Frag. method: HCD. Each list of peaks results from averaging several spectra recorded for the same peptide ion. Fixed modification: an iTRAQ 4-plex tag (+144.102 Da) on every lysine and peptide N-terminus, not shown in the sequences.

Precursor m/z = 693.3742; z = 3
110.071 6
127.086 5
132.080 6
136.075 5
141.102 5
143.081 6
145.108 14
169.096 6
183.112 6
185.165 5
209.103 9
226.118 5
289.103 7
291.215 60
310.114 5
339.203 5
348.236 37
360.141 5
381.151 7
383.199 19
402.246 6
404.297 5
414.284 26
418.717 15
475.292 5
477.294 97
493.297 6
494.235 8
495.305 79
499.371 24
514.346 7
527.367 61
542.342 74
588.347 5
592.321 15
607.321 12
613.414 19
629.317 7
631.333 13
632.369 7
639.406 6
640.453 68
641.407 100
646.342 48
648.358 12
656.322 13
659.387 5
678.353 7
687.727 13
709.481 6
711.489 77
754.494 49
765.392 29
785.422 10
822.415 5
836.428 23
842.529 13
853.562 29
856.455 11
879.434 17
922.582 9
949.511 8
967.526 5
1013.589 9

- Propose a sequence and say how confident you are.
  VLGILAMIDEGETDWK
Assignment confidence: very high

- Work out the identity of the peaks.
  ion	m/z
cleaved tag	145.108
y1	291.215
b3	414.284
y2	477.294
a4	499.371
b4	527.367
y3	592.321
b5	640.453
b6	711.489
y5	822.415
b7	842.529
y6	879.434

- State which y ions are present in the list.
  y1, y2, y3, y5 and y6.

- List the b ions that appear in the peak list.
  b3, b4, b5, b6 and b7.

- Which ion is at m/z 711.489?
  The peak at m/z 711.489 belongs to b6, i.e. the first 6 residues (VLGILA), charge 1+.